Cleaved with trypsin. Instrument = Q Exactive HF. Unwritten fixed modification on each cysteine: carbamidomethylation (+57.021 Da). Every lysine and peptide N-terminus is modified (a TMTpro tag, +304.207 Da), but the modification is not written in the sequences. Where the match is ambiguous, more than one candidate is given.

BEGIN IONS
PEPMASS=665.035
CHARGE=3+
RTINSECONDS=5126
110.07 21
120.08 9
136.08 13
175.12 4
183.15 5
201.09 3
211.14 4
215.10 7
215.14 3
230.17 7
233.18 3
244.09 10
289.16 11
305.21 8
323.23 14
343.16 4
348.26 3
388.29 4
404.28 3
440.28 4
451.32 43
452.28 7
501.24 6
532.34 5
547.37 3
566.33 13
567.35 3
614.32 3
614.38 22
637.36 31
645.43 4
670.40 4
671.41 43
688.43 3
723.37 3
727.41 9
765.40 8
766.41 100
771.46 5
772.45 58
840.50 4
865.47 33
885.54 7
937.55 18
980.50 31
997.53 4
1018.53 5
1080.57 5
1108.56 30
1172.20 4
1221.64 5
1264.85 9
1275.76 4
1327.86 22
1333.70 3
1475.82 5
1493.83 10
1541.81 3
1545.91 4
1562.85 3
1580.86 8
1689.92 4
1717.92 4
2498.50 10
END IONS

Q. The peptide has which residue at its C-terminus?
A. K, that is, lysine.

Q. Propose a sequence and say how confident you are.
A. FNAEVDQITGYK
Match confidence: 99%

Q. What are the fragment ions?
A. imm. F at 120.08, imm. Y at 136.08, int AE at 201.09, int VD at 215.10, int IT at 215.14, int DQ at 244.09, whole tag at 305.21, int VDQ at 343.16, y1 at 451.32, b1 at 452.28, b2 at 566.33, y2 at 614.38, b3 at 637.36, y3 at 671.41, b4 at 766.41, y4 at 772.45, b5 at 865.47, y5 at 885.54, b6 at 980.50, a7 at 1080.57, b7 at 1108.56, b8 at 1221.64, y11 at 1541.81

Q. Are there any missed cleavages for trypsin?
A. None.